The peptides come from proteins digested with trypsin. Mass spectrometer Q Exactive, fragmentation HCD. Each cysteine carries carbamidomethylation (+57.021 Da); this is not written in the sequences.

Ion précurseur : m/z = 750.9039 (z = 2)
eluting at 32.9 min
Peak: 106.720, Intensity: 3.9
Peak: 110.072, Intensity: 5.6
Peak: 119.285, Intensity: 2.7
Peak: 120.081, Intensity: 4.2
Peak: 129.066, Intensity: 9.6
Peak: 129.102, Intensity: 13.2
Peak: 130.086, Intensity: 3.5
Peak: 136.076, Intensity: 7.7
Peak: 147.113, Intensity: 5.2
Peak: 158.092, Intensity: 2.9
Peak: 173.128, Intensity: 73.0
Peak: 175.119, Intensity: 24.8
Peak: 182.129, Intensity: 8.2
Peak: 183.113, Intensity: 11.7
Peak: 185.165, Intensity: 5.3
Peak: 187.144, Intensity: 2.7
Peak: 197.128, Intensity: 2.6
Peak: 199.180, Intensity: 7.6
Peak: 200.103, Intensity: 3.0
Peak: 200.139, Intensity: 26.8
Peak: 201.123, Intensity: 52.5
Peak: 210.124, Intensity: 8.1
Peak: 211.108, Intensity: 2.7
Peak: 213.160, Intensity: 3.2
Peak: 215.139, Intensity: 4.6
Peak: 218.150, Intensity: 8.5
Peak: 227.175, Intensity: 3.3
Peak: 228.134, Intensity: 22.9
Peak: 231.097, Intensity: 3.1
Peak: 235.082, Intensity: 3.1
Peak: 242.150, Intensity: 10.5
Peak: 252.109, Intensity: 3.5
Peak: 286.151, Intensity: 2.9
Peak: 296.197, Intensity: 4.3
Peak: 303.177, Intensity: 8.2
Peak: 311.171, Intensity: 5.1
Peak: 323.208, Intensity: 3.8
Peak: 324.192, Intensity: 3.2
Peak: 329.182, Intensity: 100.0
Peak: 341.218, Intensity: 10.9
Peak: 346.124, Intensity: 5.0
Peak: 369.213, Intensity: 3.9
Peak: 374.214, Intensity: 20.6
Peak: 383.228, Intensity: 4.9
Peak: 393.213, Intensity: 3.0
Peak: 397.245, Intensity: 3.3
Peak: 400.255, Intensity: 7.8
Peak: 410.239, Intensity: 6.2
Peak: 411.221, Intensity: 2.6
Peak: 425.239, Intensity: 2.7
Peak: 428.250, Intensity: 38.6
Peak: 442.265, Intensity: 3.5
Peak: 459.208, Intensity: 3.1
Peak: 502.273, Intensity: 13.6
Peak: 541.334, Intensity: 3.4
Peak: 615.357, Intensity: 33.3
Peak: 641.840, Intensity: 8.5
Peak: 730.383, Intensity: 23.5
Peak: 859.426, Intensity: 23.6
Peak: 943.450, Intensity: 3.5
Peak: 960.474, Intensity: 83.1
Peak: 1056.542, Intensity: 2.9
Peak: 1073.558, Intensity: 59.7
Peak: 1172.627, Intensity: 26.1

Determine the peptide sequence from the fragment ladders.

The uncharged mass of the precursor at m/z 750.9039 (2+) is 1499.793 Da.

y series read C-terminus first; origin at water plus a proton (19.018):
y1 175.119: +156.101 = R
y2 303.177: +128.058 = Q
y3 374.214: +71.037 = A
y4 502.273: +128.059 = Q
y5 615.357: +113.084 = L/I
y6 730.383: +115.026 = D
y7 859.426: +129.043 = E
y8 960.474: +101.048 = T
y9 1073.558: +113.084 = L/I
y10 1172.627: +99.069 = V
MH+ - last y ion: 328.17 = a stretch that the mass alone does not identify

b series, N-terminal end first, starting from the mass of a proton (1.007):
b2 201.123: +200.116 = a gap consistent with L/I + S, or T + V
b3 329.182: +128.059 = Q
b4 428.250: +99.068 = V
b5 541.334: +113.084 = L/I

Combined: [200.116 Da]QVLTEDLQAQR. These steps give only the mass of each gap. Any L could be I.

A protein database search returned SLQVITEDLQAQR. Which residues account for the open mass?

200.116 = SL (calculated 200.116)
Calculated mass 1499.794 Da; observed 1499.793 Da.

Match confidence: 0.99
Ion assignments:
175.119	y1
303.177	y2
374.214	y3
502.273	y4
615.357	y5
730.383	y6
859.426	y7
960.474	y8
1073.558	y9
1172.627	y10
201.123	b2
329.182	b3
428.250	b4
541.334	b5
158.092	y1-NH3
286.151	y2-NH3
943.450	y8-NH3
641.840	y11-H2O^2
183.113	b2-H2O
311.171	b3-H2O
410.239	b4-H2O
411.221	b4-NH3
173.128	a2
400.255	a4
185.165	internal VI-CO
187.144	internal IT-CO
197.128	internal IT-H2O
200.103	internal QA
200.139	internal QV-CO
213.160	internal VI
215.139	internal IT
228.134	internal QV
231.097	internal TE
242.150	internal LQ
341.218	internal LQV
346.124	internal TED
442.265	internal QVIT
459.208	internal ITED